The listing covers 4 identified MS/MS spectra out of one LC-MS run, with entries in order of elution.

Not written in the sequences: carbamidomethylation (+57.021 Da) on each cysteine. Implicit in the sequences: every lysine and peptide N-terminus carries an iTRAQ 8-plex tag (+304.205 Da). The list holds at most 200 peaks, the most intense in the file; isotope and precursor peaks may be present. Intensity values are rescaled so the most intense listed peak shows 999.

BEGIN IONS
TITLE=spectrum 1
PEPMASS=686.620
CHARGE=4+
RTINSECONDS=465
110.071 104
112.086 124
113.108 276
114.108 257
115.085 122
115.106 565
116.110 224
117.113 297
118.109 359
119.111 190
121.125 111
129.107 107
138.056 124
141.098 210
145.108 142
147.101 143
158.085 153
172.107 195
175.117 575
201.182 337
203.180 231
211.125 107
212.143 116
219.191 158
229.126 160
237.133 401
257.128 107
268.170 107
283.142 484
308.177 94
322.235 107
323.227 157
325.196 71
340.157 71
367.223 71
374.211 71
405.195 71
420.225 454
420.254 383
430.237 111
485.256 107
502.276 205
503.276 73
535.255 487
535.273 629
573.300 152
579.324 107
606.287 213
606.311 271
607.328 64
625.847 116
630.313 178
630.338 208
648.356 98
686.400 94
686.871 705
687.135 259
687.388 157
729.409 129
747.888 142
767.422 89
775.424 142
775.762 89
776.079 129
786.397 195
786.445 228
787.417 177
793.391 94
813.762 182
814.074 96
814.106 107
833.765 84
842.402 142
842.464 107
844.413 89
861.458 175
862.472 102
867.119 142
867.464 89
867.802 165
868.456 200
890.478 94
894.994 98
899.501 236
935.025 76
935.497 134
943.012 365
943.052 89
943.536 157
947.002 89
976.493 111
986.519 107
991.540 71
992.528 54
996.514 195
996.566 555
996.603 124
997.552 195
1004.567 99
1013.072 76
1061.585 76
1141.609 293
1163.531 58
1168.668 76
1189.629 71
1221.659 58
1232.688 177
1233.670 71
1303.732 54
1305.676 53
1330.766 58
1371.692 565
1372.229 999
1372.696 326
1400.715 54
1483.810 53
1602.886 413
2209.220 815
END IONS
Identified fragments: 175.117 y1, 374.211 y4, 502.276 y6, 573.300 y7, 630.338 y8, 729.409 y9, 899.501 y11, 996.566 y12, 1602.886 y18, 943.012 y21²⁺, 2209.220 y24, 775.424 y25³⁺, 535.273 b2, 606.311 b3, 430.237 b5²⁺, 1141.609 b8, 747.888 b12²⁺, 229.126 y2-NH3, 485.256 y6-NH3, 1232.688 y14-NH3, 1303.732 y15-NH3, 996.514 b7-NH3, 787.417 b13-H2O²⁺, 257.128 GQA internal, 283.142 PGQ internal, 112.086 R-NH3 immonium, 113.108 tag reporter, 114.108 tag reporter, 115.106 tag reporter, 116.110 tag reporter, 117.113 tag reporter, 118.109 tag reporter, 119.111 tag reporter, 503.276 y6 M+1, 775.762 y25³⁺ M+1
Proposed sequence: DDAPRPGQPGQAPRPIGVGAGAGAAR
Match confidence: very strong
Alternative assignments: -
Bonds covered: 14 of 25; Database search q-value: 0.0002; Protein: 40S ribosomal protein S26 (Ahy_A10g050891, A0A445BAT1); Position in protein: 106-131

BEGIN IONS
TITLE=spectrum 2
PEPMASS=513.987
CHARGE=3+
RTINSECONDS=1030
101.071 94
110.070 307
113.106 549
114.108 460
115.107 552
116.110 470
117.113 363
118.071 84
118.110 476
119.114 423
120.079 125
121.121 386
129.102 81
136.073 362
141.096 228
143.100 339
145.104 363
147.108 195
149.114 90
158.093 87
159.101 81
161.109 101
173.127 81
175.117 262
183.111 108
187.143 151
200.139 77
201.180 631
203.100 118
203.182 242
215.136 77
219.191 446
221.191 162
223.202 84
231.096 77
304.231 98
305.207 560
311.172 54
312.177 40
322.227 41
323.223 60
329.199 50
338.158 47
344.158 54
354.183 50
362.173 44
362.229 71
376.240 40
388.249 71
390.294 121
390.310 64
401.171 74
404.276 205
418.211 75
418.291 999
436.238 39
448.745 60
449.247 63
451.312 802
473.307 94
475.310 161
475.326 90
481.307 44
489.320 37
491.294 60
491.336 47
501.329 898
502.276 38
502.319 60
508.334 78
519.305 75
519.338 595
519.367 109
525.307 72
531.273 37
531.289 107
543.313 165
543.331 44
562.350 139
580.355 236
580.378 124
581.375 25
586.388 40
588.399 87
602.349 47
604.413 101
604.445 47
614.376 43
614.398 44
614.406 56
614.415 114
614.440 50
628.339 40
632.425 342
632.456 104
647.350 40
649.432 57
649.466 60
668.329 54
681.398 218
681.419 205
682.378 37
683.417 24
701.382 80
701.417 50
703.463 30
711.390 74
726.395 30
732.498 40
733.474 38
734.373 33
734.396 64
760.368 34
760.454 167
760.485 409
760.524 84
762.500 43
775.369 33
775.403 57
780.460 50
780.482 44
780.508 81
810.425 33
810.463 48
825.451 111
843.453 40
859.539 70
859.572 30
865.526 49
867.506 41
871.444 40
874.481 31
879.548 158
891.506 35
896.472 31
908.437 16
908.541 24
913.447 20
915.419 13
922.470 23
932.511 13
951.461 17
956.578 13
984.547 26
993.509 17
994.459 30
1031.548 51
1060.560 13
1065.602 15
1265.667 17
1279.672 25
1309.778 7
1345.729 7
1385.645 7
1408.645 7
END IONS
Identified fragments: 451.312 y1, 580.355 y2, 681.419 y3, 780.482 y4, 908.541 y5, 418.291 b1, 519.338 b2, 632.425 b3, 760.485 b4, 859.539 b5, 562.350 y2-H2O, 891.506 y5-NH3, 501.329 b2-H2O, 614.415 b3-H2O, 390.294 a1, 491.336 a2, 604.445 a3, 101.071 Q immonium, 305.207 tag ion, 113.106 tag reporter, 114.108 tag reporter, 115.107 tag reporter, 116.110 tag reporter, 117.113 tag reporter, 118.110 tag reporter, 119.114 tag reporter, 121.121 tag reporter
Proposed sequence: ITLQVTEK
Match confidence: very strong
Alternative assignments: -
Bonds covered: 7 of 7; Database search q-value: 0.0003; Protein: Bet v I/Major latex protein domain-containing protein (Ahy_A07g031750, A0A445C4Y7); Position in protein: 101-108

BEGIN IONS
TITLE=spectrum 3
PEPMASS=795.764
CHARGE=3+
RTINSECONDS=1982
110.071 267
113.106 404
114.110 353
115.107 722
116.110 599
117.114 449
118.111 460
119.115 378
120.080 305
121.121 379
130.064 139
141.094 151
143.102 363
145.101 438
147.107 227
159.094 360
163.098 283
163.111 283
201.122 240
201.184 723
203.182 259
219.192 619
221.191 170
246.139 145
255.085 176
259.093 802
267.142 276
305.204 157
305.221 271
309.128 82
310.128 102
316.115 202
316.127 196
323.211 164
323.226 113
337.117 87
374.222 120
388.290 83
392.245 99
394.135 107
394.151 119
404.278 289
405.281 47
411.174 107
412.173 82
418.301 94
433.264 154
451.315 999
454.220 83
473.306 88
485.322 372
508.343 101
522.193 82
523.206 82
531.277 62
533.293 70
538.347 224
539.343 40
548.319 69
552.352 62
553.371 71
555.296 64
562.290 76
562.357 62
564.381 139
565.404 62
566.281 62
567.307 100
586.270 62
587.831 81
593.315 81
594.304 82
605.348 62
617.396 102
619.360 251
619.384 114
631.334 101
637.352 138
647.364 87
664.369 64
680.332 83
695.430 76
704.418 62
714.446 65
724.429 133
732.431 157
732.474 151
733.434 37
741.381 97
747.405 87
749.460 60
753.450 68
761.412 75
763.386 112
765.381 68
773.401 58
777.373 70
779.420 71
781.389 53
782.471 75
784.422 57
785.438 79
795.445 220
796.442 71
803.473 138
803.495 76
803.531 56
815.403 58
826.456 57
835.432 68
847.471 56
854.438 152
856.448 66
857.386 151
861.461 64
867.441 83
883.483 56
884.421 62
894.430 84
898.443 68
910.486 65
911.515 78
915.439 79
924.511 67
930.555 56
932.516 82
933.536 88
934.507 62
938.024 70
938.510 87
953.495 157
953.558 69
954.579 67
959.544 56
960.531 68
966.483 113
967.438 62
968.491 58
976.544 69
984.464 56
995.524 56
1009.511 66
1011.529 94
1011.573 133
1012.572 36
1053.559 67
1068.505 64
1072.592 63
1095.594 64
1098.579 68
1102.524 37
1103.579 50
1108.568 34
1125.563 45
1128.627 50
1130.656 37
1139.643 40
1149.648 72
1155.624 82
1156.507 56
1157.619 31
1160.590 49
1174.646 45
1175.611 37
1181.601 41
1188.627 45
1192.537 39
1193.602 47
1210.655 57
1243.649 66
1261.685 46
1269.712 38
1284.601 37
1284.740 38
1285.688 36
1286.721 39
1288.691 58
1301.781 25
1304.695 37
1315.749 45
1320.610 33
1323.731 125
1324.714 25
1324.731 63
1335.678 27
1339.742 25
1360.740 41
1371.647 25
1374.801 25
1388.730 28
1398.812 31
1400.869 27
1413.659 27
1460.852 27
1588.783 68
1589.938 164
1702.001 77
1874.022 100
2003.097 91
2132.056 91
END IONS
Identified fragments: 451.315 y1, 538.347 y2, 724.429 y3, 924.511 y5, 1011.529 y6, 404.278 b1, 562.357 b3, 619.360 b4, 803.495 b6, 932.516 b7, 1174.646 b9, 1261.685 b10, 473.306 b2-H2O, 714.446 b5-H2O, 1157.619 b9-NH3, 1243.649 b10-H2O, 159.094 W immonium, 113.106 tag reporter, 114.110 tag reporter, 115.107 tag reporter, 116.110 tag reporter, 117.114 tag reporter, 118.111 tag reporter, 119.115 tag reporter, 121.121 tag reporter, 405.281 b1 M+1
Proposed sequence: VSAGLAENQSLSEAWSK
Match confidence: strong
Alternative assignments: -
Bonds covered: 12 of 16; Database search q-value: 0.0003

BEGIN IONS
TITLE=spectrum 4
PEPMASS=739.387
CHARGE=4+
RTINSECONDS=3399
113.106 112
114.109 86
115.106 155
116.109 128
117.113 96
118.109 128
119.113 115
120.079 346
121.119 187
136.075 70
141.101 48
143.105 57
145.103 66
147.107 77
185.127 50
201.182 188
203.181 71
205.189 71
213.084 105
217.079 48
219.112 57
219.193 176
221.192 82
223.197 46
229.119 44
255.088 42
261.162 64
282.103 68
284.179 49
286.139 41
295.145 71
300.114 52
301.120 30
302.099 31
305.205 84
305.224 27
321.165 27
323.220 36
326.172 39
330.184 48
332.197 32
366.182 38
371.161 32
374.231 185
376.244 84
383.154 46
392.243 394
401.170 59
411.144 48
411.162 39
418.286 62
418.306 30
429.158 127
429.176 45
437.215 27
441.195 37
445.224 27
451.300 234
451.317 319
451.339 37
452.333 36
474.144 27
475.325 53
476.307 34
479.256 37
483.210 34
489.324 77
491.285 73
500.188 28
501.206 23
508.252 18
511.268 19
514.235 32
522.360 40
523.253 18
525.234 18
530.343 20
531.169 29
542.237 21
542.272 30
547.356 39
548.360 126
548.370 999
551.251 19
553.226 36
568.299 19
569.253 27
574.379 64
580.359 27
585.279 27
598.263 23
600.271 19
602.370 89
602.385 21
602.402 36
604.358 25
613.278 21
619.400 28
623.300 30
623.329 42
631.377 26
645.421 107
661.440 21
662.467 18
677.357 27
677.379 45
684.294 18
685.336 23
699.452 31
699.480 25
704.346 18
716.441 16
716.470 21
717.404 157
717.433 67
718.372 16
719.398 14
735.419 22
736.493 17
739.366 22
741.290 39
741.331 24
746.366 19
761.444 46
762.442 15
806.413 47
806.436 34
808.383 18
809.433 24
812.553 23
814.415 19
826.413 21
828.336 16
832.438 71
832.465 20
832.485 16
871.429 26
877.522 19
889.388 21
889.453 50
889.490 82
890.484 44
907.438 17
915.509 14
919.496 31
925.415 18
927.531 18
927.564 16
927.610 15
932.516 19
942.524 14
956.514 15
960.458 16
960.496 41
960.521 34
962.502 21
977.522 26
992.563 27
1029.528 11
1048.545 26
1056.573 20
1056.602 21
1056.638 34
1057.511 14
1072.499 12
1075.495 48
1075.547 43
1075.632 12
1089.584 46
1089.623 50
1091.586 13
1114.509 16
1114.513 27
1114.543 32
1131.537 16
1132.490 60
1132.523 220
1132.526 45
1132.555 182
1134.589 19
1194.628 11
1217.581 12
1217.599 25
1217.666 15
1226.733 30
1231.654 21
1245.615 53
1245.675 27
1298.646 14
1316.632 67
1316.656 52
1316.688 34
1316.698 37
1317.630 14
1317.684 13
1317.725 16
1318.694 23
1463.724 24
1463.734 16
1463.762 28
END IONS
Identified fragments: 451.317 y1, 548.370 y2, 645.421 y3, 889.453 y13²⁺, 491.285 b1, 806.413 b3, 919.496 b4, 1048.545 b5, 302.099 DGE internal, 113.106 tag reporter, 114.109 tag reporter, 115.106 tag reporter, 116.109 tag reporter, 117.113 tag reporter, 118.109 tag reporter, 119.113 tag reporter, 121.119 tag reporter
Proposed sequence: WWELEEDDGEDLDFLLPPK
Match confidence: strong
Alternative assignments: -
Bonds covered: 8 of 18; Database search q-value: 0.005

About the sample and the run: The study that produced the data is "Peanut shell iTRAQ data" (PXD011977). The sample was prepared from Arachis hypogaea. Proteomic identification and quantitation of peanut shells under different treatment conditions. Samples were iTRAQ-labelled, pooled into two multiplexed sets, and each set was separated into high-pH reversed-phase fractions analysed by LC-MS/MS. Experimental condition: run type: fraction series; material: shell; extract: high-pH reversed-phase peptide fraction; itraq channels: mixed treatment conditions. The peptides come from proteins digested with trypsin. Measured on TripleTOF 5600.